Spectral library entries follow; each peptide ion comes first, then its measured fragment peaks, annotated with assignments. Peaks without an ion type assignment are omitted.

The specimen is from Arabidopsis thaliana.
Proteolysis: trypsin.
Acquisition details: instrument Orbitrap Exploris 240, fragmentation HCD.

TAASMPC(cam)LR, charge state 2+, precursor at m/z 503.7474
	MZ 145.098; rel 100; ann a_2
	MZ 158.093; rel 6; ann y_1-NH3
	MZ 173.092; rel 72; ann b_2
	MZ 175.119; rel 52; ann y_1
	MZ 226.121; rel 5; ann b_3-H2O
	MZ 244.131; rel 10; ann b_3
	MZ 273.148; rel 7; ann y_4++
	MZ 313.152; rel 6; ann b_4-H2O
	MZ 382.187; rel 6; ann y_6++
	MZ 528.257; rel 13; ann y_4-NH3
	MZ 545.286; rel 59; ann y_4
	MZ 676.330; rel 14; ann y_5
	MZ 763.359; rel 45; ann y_6
	MZ 834.399; rel 70; ann y_7
Posterior probability: 99%

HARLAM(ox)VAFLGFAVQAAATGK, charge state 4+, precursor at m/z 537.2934
	MZ 110.072; rel 8; ann H immonium
	MZ 120.081; rel 100; ann F immonium
	MZ 129.103; rel 12; ann y_1-H2O
	MZ 130.087; rel 4; ann y_1-NH3
	MZ 143.119; rel 6; ann internal-VA-CO
	MZ 147.113; rel 15; ann y_1
	MZ 157.134; rel 7; ann internal-LA-CO
	MZ 171.114; rel 9; ann internal-VA
	MZ 185.130; rel 5; ann internal-LA
	MZ 187.108; rel 4; ann y_2-NH3
	MZ 204.135; rel 4; ann y_2
	MZ 305.184; rel 5; ann y_3
	MZ 433.737; rel 14; ann b_8++
	MZ 447.260; rel 6; ann y_5
	MZ 507.270; rel 13; ann b_9++
	MZ 518.290; rel 12; ann y_6
	MZ 563.817; rel 4; ann b_10++
	MZ 592.325; rel 21; ann b_11++
	MZ 629.331; rel 5; ann y_7-NH3
	MZ 646.350; rel 11; ann y_7
	MZ 665.858; rel 5; ann b_12++
	MZ 745.428; rel 4; ann y_8
	MZ 960.548; rel 8; ann y_19-H2O++
Posterior probability: 99%

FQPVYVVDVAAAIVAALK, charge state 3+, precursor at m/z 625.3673
	MZ 120.081; rel 100; ann F immonium
	MZ 129.103; rel 42; ann y_1-H2O
	MZ 136.076; rel 18; ann Y immonium
	MZ 143.119; rel 7; ann internal-VA-CO
	MZ 147.114; rel 11; ann y_1
	MZ 169.134; rel 17; ann internal-PV-CO
	MZ 171.113; rel 10; ann internal-VA
	MZ 187.109; rel 9; ann internal-VD-CO
	MZ 197.130; rel 20; ann internal-PV
	MZ 215.104; rel 19; ann internal-VD
	MZ 242.150; rel 7; ann internal-VAA
	MZ 259.109; rel 15; ann b_2-NH3
	MZ 276.135; rel 42; ann b_2
	MZ 325.189; rel 11; ann internal-QPV
	MZ 331.233; rel 9; ann y_3
	MZ 360.195; rel 21; ann internal-PVY
	MZ 402.271; rel 14; ann y_4
	MZ 459.261; rel 18; ann internal-PVYV
	MZ 472.259; rel 11; ann b_4
	MZ 501.342; rel 21; ann y_5
	MZ 614.428; rel 16; ann y_6
	MZ 635.319; rel 17; ann b_5
	MZ 673.361; rel 21; ann internal-PVYVVD
	MZ 685.465; rel 26; ann y_7
	MZ 734.387; rel 17; ann b_6
	MZ 756.504; rel 39; ann y_8
	MZ 827.537; rel 35; ann y_9
	MZ 948.472; rel 17; ann b_8
	MZ 1041.637; rel 15; ann y_11
Posterior probability: 99%

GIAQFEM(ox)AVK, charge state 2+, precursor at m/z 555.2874
	MZ 120.081; rel 16; ann F immonium
	MZ 129.103; rel 35; ann y_1-H2O
	MZ 130.087; rel 11; ann y_1-NH3
	MZ 143.118; rel 100; ann a_2
	MZ 147.113; rel 23; ann y_1
	MZ 171.113; rel 32; ann b_2
	MZ 214.156; rel 5; ann a_3
	MZ 242.150; rel 24; ann b_3
	MZ 246.181; rel 4; ann y_2
	MZ 313.189; rel 6; ann internal-IAQ
	MZ 425.708; rel 5; ann y_7-H2O++
	MZ 464.252; rel 6; ann y_4
	MZ 593.299; rel 7; ann y_5
	MZ 676.370; rel 12; ann y_6-CH4SO
	MZ 740.367; rel 31; ann y_6
	MZ 868.426; rel 7; ann y_7
	MZ 875.465; rel 14; ann y_8-CH4SO
	MZ 939.462; rel 19; ann y_8
Posterior probability: 99%